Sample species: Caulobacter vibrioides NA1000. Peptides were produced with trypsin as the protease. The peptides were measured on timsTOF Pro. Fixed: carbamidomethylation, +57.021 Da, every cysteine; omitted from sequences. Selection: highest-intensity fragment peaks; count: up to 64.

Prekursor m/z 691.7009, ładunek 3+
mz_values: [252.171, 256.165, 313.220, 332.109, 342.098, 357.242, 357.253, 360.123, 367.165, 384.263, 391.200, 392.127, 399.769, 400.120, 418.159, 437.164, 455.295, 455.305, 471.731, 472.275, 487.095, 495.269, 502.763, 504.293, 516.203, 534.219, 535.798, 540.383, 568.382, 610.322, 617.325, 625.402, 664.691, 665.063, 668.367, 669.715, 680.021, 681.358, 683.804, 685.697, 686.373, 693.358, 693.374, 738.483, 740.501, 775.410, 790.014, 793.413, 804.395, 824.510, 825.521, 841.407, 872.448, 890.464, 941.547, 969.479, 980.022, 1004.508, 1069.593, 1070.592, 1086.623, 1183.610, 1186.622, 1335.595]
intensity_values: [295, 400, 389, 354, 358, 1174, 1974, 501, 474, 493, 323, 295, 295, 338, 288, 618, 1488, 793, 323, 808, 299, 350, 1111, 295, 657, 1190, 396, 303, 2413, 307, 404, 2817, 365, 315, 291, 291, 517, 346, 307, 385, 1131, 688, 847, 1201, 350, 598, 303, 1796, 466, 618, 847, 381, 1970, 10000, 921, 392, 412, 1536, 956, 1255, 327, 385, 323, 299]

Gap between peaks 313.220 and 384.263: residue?
Observed difference: 71.043. Matching residue: alanine (A). Residue mass: 71.037.

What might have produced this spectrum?
1. KAIAALGLSDENPTGYDPLK (prob. 99%)

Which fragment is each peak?
890.46 (y(8)), 625.40 (b(7)), 568.38 (b(6)), 357.25 (y(3)), 872.45 (y(8)-18), 793.41 (y(7)), 1004.51 (y(9)), 455.30 (b(5)), 1070.59 (b(11)+i), 738.48 (b(8)), 534.22 (internal PTGYD), 502.76 (y(9)^2), 1069.59 (b(11)), 825.52 (b(9)), 472.28 (y(4)), 437.16 (internal TGYD), 775.41 (y(7)-18), 384.26 (b(4)), 617.33 (y(5)-18), 256.17 (internal AIA), 313.22 (b(3)), 685.70 (precursor-18^3), 1183.61 (b(12)), 332.11 (internal SDE), 1335.60 (y(12))

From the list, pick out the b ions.
b3, b4, b5, b6, b7, b8, b9, b11 and b12.

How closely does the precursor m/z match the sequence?
Theoretical m/z 691.7003; mass error +0.9 ppm.

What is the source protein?
Polyribonucleotide nucleotidyltransferase (pnp, B8GWZ0), residues 275 to 294.

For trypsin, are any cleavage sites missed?
1: after K1.